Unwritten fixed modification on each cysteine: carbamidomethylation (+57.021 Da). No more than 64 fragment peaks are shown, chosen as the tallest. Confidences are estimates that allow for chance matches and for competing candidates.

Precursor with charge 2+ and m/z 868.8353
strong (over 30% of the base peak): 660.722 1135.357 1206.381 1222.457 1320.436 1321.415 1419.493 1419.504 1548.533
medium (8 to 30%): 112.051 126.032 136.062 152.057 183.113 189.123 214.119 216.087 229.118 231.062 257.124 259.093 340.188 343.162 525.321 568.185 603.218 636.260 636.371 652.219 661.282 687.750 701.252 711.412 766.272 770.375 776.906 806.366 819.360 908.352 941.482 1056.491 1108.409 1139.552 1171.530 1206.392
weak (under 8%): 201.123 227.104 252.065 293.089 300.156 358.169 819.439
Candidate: DDLDDHS(ph)QEANVEVA, probability 0.99
Theoretical neutral mass: 1735.6574 Da
Mass error: -0.8 ppm
Intensity explained: 49%
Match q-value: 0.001
Fragment ions: y2 (189.12), internal-DL-CO (201.12), internal-NV (214.12), internal-DL (229.12), b2 (231.06), y3-H2O (300.16), internal-NVE (343.16), b9^2 (568.19), b11^2 (660.72), b12-H2O^2 (701.25), b13-NH3^2 (766.27), b10-H3PO4 (1108.41), b9 (1135.36), b10 (1206.39), b11-H3PO4 (1222.46), b11 (1320.44), b12 (1419.50)

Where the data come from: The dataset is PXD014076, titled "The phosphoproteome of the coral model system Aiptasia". The sample was taken from Exaiptasia diaphana. Conditions of this sample: material: whole anemones; extract: TiO2 phosphopeptide enrichment after high pH fractionation. The protease here was trypsin. Charge deconvolution was applied to those fragments whose charge was readable.